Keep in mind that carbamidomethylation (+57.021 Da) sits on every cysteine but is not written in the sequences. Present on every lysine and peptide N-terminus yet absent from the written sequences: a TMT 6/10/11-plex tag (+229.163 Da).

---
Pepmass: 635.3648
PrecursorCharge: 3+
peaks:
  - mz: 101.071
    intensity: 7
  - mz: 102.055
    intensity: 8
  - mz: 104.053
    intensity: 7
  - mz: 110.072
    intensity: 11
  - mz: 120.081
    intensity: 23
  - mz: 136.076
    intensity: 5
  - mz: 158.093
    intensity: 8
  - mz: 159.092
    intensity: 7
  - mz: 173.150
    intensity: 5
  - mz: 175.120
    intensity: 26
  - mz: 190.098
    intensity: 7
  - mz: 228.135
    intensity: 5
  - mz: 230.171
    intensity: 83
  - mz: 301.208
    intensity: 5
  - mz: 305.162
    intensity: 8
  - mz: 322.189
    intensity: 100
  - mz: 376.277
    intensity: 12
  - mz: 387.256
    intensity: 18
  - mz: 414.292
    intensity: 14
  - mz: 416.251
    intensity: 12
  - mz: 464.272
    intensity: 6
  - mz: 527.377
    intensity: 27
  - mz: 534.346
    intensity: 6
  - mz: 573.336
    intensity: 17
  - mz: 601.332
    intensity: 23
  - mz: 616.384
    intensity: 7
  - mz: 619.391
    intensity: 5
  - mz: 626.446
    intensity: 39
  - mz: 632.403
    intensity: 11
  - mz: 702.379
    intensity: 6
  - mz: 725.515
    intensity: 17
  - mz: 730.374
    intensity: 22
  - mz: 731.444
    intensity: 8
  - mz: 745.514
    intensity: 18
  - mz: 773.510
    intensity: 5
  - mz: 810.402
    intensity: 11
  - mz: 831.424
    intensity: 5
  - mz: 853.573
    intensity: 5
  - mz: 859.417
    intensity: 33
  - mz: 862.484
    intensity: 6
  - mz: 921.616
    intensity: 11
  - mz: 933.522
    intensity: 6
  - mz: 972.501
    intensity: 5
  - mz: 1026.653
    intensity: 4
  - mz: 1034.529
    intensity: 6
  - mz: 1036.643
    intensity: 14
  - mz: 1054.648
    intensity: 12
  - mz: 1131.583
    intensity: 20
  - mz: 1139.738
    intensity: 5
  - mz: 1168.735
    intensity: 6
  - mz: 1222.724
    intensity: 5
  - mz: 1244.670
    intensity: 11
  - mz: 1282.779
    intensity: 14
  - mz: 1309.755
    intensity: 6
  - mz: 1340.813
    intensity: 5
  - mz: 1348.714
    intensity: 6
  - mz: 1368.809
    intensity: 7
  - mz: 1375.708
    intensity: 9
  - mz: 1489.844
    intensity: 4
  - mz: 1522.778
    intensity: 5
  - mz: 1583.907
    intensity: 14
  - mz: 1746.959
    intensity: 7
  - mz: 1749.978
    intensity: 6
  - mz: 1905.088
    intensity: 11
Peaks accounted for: y1+ 175.120; y2+ 322.189; y9+ 1034.529; y10+ 1131.583; b1+ 416.251; b2+ 773.510; b2++ 387.256; b5+ 1054.648; b8+ 1368.809; y1-NH3+ 158.093; y2-NH3+ 305.162; b5-H2O+ 1036.643; a2+ 745.514; a5+ 1026.653; a8+ 1340.813; imm F 120.081; imm W 159.092; tag ion 230.171
Proposed peptide: WKPPSLNSVDFR 0.99
PTMs: only the fixed ones
Calculated mass: 1903.0722 Da
Precursor mass error: +0.2 ppm
Share of listed intensity explained: 44%
Backbone bonds with an ion: 7 of 11
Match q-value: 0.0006
Organism: Homo sapiens
Stretches of unproven order: P4-S5, L6-S8, V9-D10

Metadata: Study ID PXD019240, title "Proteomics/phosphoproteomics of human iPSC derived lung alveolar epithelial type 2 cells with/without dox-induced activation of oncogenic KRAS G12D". The sample originates from Homo sapiens. Conditions of this sample: strain: iPSC line with NKX2-1 GFP and SFTPC tdTomato reporters; material: iPSC-derived alveolar epithelial type 2 cells; genotype: doxycycline-inducible KRAS G12D in AAVS1; extract: whole proteome; tmt mix: doxycycline vs vehicle. Protease for the digest: trypsin. Instrument of acquisition: Q Exactive HF-X. Fragment m/z values are singly charged equivalents where a charge could be assigned, and as recorded otherwise.